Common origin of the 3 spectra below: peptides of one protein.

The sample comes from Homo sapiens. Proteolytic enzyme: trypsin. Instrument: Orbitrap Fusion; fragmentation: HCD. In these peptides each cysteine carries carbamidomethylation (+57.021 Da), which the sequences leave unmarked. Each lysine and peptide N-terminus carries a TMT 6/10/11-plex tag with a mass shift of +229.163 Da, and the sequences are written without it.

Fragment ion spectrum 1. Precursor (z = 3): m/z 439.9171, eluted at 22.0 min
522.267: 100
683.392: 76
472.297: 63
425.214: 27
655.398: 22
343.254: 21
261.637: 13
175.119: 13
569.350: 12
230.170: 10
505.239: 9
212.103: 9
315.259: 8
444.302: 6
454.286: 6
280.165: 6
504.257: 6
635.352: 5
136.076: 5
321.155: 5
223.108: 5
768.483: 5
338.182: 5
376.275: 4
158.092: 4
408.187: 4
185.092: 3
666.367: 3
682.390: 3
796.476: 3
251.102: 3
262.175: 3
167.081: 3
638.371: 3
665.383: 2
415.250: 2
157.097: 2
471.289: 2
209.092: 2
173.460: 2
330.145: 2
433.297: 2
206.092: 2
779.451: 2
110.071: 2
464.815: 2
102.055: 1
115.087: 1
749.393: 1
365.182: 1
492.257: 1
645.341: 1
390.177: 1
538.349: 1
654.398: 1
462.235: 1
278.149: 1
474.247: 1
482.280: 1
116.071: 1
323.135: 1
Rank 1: IEPNLPSYR (99%)
Peak annotations:
102.055  immonium E
136.076  immonium Y
157.097  int. PS-CO
158.092  y1-NH3
167.081  int. PS-H2O
175.119  y1
185.092  int. PS
212.103  int. PN
223.108  int. SY-CO
230.170  cleaved tag
251.102  int. SY
261.637  y4 2+
315.259  a1
321.155  y2-NH3
338.182  y2
343.254  b1
408.187  y3-NH3
425.214  y3
444.302  a2
454.286  b2-H2O
472.297  b2
504.257  y4-H2O
505.239  y4-NH3
522.267  y4
569.350  b3
635.352  y5
655.398  a4
665.383  b4-H2O
666.367  b4-NH3
683.392  b4
749.393  y6
768.483  a5
779.451  b5-NH3
796.476  b5

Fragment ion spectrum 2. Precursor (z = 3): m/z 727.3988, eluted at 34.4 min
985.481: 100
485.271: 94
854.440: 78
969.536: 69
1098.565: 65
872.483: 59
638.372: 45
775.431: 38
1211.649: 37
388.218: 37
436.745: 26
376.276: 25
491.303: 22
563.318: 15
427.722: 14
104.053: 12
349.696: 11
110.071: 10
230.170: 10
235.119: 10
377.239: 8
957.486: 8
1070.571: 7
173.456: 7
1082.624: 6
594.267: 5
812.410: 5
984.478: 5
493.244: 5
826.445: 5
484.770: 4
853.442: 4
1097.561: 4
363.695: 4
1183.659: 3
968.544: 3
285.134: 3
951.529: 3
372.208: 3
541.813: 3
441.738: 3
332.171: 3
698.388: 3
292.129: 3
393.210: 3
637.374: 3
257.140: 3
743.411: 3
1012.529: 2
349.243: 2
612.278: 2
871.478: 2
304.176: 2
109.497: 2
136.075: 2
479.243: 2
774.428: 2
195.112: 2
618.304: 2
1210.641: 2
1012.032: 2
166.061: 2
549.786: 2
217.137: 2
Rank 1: FWYQMILPPHFDK (99%)
Peak annotations:
104.053  immonium M
110.071  immonium H
136.075  immonium Y
195.112  int. PP
230.170  cleaved tag
235.119  int. PH
257.140  int. HF-CO
285.134  int. HF
292.129  int. YQ
332.171  int. PPH
349.243  a1
376.276  y1
377.239  b1
388.218  y4 2+
436.745  y5 2+
479.243  int. PPHF
485.271  y6 2+
491.303  y2
541.813  y7 2+
563.318  b2
594.267  int. PPHFD
638.372  y3
698.388  a3
775.431  y4
826.445  a4
854.440  b4
872.483  y5
951.529  y6-H2O
957.486  a5
969.536  y6
985.481  b5
1070.571  a6
1082.624  y7
1098.565  b6
1183.659  a7
1211.649  b7

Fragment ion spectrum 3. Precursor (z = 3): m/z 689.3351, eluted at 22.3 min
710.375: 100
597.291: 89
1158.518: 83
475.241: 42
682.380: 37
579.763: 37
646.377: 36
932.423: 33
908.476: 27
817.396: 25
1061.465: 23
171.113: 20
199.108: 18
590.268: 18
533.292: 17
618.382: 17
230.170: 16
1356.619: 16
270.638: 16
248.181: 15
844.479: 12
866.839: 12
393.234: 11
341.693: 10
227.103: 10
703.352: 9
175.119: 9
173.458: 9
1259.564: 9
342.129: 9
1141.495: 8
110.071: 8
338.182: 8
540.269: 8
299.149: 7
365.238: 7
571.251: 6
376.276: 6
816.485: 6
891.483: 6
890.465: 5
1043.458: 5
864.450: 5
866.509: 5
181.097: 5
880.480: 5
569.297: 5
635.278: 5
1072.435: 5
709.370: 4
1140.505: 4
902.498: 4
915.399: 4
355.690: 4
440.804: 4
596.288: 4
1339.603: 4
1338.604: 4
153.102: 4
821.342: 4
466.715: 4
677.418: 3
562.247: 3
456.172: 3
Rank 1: YM(ox)GLPTPEDNLDHYR (99%)
Peak annotations:
110.071  immonium H
171.113  int. GL
175.119  y1
181.097  int. PT-H2O
199.108  int. PT
227.103  int. PE
230.170  cleaved tag
338.182  y2
342.129  int. PED
365.238  a1
393.234  b1
456.172  int. PEDN
466.715  y7 2+
475.241  y3
533.292  b3-CH4SO
540.269  b2
569.297  a3
571.251  y9-NH3 2+
579.763  y9 2+
590.268  y4
597.291  b3
646.377  b4-CH4SO
682.380  a4
703.352  y5
710.375  b4
817.396  y6
844.479  b6-CH4SO
880.480  a6
890.465  b6-H2O
908.476  b6
915.399  y7-NH3
932.423  y7
1043.458  y8-H2O
1061.465  y8
1140.505  y9-H2O
1141.495  y9-NH3
1158.518  y9
1259.564  y10
1338.604  y11-H2O
1339.603  y11-NH3
1356.619  y11

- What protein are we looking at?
  Dipeptidyl peptidase 4 (DPP4, P27487).

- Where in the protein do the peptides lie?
  IEPNLPSYR (176-184), FWYQMILPPHFDK (524-536), YMGLPTPEDNLDHYR (670-684).

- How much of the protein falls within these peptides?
  They cover 37 of 766 residues (5%).